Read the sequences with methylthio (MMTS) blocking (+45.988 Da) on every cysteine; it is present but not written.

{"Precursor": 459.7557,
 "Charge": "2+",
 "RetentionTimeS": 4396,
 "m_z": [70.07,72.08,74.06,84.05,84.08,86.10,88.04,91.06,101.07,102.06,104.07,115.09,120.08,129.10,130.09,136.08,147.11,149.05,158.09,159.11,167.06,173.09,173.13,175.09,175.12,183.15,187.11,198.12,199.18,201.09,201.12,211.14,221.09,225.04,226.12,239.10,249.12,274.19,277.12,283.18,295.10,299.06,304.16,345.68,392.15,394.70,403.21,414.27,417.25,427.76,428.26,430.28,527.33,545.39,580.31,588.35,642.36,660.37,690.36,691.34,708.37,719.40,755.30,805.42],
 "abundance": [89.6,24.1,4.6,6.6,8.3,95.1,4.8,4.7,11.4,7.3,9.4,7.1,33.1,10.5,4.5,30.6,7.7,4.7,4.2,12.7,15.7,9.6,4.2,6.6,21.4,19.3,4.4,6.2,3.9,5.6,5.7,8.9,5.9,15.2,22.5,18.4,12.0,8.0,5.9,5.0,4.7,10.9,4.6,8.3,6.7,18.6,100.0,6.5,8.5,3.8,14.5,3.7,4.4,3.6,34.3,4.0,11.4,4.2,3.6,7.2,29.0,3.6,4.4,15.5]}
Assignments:
70.07: immonium P
84.05: immonium E-H2O
86.10: immonium L/I
101.07: immonium Q
102.06: immonium E
136.08: immonium Y
158.09: y1-NH3
175.12: y1
183.15: a2
198.12: int PQ-CO
211.14: b2
226.12: int PQ
304.16: y2
345.68: y5-H2O++
394.70: y6-NH3++
403.21: y6++
417.25: y3
580.31: y4
690.36: y5-H2O
691.34: y5-NH3
708.37: y5
805.42: y6
Putative peptide: LPQYLER, 99%
Mods: none | Monoisotopic mass: 917.4971 Da | Share of listed intensity explained: 61% | Cleavages seen: 6 of 6 | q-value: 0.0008 | Measured neutral mass: 917.497 Da

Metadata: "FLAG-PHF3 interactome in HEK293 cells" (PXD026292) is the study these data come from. In terms of species, the sample is from Homo sapiens. Proteins were proteolysed with trypsin. Acquired on Q Exactive with HCD.